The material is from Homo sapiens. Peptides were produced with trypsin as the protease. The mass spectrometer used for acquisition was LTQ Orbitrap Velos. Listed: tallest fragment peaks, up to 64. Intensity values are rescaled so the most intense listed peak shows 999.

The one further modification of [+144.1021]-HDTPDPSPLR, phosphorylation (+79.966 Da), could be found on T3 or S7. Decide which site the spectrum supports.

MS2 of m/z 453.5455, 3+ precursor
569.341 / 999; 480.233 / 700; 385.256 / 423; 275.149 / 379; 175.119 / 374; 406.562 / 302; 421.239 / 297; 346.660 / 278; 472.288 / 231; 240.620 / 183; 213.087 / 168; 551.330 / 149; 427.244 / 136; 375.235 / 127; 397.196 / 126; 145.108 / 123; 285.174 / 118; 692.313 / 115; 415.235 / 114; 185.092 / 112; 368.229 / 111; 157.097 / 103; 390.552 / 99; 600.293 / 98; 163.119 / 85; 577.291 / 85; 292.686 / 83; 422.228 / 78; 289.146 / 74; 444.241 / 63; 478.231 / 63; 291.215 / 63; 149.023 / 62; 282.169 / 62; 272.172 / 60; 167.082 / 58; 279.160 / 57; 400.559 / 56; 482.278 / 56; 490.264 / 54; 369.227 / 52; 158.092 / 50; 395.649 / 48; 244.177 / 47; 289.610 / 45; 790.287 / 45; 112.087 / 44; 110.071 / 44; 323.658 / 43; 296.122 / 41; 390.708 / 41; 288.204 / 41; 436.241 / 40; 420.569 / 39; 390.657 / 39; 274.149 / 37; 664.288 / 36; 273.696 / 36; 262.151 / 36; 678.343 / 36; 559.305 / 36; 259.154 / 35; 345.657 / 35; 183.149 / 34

Judged by y5++ at 285.174, y4+ at 472.288 and y5+ at 569.341, the fit is to T3 and not to S7. Site: T3. Peptide: [+144.1021]-HDT[+79.9663]PDPSPLR.

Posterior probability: 99%
Peak labels:
- 110.071: immonium H
- 112.087: immonium R-NH3
- 145.108: tag ion
- 157.097: PS-CO internal
- 158.092: y1-NH3+
- 167.082: PS-H2O internal
- 175.119: y1+
- 185.092: PS internal
- 213.087: PD internal
- 240.620: b3-H3PO4++
- 282.169: b1+
- 285.174: y5++
- 288.204: y2+
- 289.146: b4-H3PO4++
- 289.610: b3++
- 346.660: b5-H3PO4++
- 368.229: y3-NH3+
- 369.227: y3-NH3+ isotope
- 385.256: y3+
- 395.649: b5++
- 397.196: b2+
- 472.288: y4+
- 480.233: b3-H3PO4+
- 551.330: y5-H2O+
- 569.341: y5+
- 577.291: b4-H3PO4+
- 692.313: b5-H3PO4+
- 790.287: b5+